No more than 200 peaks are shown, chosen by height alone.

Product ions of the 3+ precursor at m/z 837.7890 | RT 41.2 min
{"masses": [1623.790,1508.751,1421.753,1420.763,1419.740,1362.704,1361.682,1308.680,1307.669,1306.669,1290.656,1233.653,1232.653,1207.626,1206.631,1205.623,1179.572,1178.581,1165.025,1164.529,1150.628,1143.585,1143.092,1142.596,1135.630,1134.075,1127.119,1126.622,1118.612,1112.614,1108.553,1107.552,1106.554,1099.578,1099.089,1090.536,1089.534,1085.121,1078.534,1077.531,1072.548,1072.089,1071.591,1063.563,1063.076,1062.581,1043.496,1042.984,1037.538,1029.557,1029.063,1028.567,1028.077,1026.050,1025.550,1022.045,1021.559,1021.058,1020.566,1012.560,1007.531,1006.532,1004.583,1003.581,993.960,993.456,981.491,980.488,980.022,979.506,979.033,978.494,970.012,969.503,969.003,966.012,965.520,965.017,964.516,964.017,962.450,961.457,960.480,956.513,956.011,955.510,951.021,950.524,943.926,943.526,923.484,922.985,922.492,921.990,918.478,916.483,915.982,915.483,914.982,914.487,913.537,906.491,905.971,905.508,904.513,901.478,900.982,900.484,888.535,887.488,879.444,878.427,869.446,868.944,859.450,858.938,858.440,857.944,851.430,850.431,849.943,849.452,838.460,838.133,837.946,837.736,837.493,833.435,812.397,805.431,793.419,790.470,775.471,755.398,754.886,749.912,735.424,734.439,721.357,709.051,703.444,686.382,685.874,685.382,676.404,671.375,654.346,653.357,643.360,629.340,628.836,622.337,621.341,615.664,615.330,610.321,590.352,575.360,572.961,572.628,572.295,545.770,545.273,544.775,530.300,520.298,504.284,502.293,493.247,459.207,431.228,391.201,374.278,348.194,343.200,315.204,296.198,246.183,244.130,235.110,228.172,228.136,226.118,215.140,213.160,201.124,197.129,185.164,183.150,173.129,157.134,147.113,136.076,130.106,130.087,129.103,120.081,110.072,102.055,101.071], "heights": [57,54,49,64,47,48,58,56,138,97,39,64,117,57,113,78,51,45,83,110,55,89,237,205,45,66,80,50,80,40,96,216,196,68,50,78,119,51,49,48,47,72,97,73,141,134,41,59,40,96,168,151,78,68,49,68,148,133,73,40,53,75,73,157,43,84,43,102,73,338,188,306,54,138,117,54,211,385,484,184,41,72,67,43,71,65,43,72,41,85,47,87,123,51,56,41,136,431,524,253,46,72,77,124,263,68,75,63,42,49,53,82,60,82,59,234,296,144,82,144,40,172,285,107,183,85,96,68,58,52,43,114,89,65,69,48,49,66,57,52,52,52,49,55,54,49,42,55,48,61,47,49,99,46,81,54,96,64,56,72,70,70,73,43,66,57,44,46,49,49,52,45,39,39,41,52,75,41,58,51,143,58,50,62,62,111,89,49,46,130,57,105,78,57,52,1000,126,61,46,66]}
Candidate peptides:
1. VKSFITVLDFENDVNSLSEKVK 99%
Modifications: none; Chemical formula: C113H183N27O37; Calculated mass: 2510.3268 Da; Share of listed intensity explained: 24%; Cleavages seen: 20 of 21; Measured neutral mass: 2510.345 Da
Peaks accounted for: y1-H2O (129.103) | y8 (904.513) | y20++ iso1 (1143.092) | y20++ (1142.596) | b9 (1003.581) | b2 (228.172) | y17++ iso1 (969.503) | Imm-F (120.081) | y11 (1232.653) | y17++ (969.003) | y7 (790.470) | y21++ (1206.631) | y1 (147.113) | y5 (590.352) | b7 (775.471) | y15++ (868.944) | y10 (1118.612) | b9 iso1 (1004.583) | b13++ (754.886) | y18++ iso1 (1026.050) | y17-NH3++ (960.480) | y20-NH3++ (1134.075) | y11 iso1 (1233.653) | b5 (575.360) | y15++ iso1 (869.446) | y14++ (812.397) | y12 (1361.682) | y1-H2O iso1 (130.106) | y14 (1623.790) | y16++ (918.478) | b6 (676.404) | y17++ iso2 (970.012) | b13 (1508.751) | y6 (703.444) | y1-NH3 (130.087) | b3 (315.204) | y19++ (1099.089) | y8-NH3 (887.488) | y18++ (1025.550) | b9++ (502.293) | Imm-E (102.055) | y2 (246.183) | int(SFI) (348.194) | y3 (374.278)
Further peaks fit a co-eluting peptide: KDVYSGLDKHLIETDLVLTVQEDITNMKK (4+), giving b2 (244.130) | b3 (343.200) | y5 (621.341) | y7 (849.452) | b8 (878.427) | y8 (978.494) | y9 (1106.554) | b10 (1143.585) | y10 (1205.623) | y11 (1306.669)

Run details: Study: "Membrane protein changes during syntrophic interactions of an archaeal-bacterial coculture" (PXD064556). Species in the dataset: Nitratidesulfovibrio vulgaris str. Hildenborough and Methanococcus maripaludis S2. Sample details: treatment: monoculture; material: whole cells; medium: CCMA medium, anaerobic, 37 °C; time: stationary phase. The sample was digested using trypsin. The spectra come from Orbitrap Exploris 480, and fragmentation was by HCD.